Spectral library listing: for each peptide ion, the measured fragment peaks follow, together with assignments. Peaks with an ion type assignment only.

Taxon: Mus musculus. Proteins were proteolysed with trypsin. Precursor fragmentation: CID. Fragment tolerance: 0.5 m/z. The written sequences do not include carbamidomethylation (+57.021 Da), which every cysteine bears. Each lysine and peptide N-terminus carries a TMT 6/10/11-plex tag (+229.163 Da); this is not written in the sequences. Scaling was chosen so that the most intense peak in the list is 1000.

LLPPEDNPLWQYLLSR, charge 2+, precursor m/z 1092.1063
- 1727.85 (1000) [y14]
- 1289.73 (458) [y10]
- 864.43 (391) [y14^2]
- 456.41 (346) [b2]
- 894.48 (260) [b6]
- 1840.94 (159) [y15]
- 1630.82 (108) [y13]
- 1728.88 (95) [y14 iso1]
- 343.30 (88) [b1]
- 1404.73 (84) [y11 or b10]
- 1175.69 (52) [y9]
- 1533.78 (45) [y12]
- 965.50 (43) [y7]
- 428.43 (39) [a2]
- 920.95 (31) [y15^2]
- 1709.89 (29) [y14-H2O]
- 1290.62 (29) [y10 iso1]
- 553.34 (26) [b3]
- 1218.61 (24) [b9]
- 895.40 (21) [b6 iso1]
- 990.52 (21) [b7-H2O]
Estimated confidence: 0.99

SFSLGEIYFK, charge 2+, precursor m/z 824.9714
- 985.59 (1000) [y6]
- 850.50 (996) [b6]
- 686.49 (885) [y3]
- 799.53 (718) [y4]
- 963.59 (682) [b7]
- 1126.66 (603) [b8]
- 816.02 (570) [p-H2O^2]
- 523.41 (477) [y2]
- 1185.71 (474) [y8]
- 1098.65 (403) [y7]
- 664.43 (400) [b4]
- 1273.75 (379) [b9]
- 551.36 (374) [b3]
- 376.27 (367) [y1]
- 1332.80 (314) [y9]
- 721.46 (301) [b5]
- 464.33 (220) [b2]
- 928.60 (214) [y5]
- 636.50 (204) [a4]
- 317.33 (129) [b1]
- 646.37 (119) [b4-H2O]
- 687.46 (96) [y3 iso1]
Estimated confidence: 0.99

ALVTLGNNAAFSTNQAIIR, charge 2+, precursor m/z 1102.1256
- 1476.81 (1000) [y14]
- 1690.94 (711) [y16]
- 1301.80 (380) [b11]
- 902.56 (361) [y8]
- 1049.64 (354) [y9]
- 414.37 (353) [b2]
- 1589.89 (323) [y15]
- 614.35 (315) [b4]
- 1789.94 (309) [y17]
- 1154.75 (288) [b10]
- 513.46 (264) [b3]
- 727.62 (251) [b5]
- 1083.84 (243) [b9]
- 1419.82 (239) [y13]
- 1120.69 (237) [y10]
- 1191.66 (217) [y11]
- 1012.61 (182) [b8]
- 784.70 (178) [b6]
- 1084.74 (177) [b9 iso1]
- 898.57 (170) [b7]
- 709.50 (167) [b5-H2O]
- 596.49 (160) [b4-H2O]
Estimated confidence: 0.99